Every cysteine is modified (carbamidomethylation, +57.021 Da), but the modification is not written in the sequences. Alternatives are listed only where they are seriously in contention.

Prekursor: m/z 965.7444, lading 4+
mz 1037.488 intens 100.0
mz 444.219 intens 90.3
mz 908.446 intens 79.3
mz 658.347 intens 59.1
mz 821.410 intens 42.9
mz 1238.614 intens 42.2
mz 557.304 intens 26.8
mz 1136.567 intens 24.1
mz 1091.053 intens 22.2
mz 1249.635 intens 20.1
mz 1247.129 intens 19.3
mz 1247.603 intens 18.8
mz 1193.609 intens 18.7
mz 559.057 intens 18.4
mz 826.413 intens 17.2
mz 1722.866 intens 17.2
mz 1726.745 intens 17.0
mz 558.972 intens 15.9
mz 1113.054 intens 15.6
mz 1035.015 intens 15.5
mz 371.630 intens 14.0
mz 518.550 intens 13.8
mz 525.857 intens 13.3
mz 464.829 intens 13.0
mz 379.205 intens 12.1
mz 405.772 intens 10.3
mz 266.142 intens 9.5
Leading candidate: EKLCYVGYNIEQEQKLALETTVLVESYTLPDGR as its M+1 isotope, more likely than not; alternatively EKLCYVGYN(+0.98)IEQEQKLALETTVLVESYTLPDGR, less likely
Either deamidation, or the instrument picked a heavier isotope.
Annotation for the first candidate:
y9 1037.488
y4 444.219
y8 908.446
y6 658.347
y7 821.410
y5 557.304
y10 1136.567
y11 1249.635
b21-H2O 2+ 1247.129
b21-NH3 2+ 1247.603

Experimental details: Taxonomy: Homo sapiens. Recorded for this sample: material: extracellular vesicles from monocyte-derived macrophages. Digestion: trypsin. MS/MS fragmentation: HCD.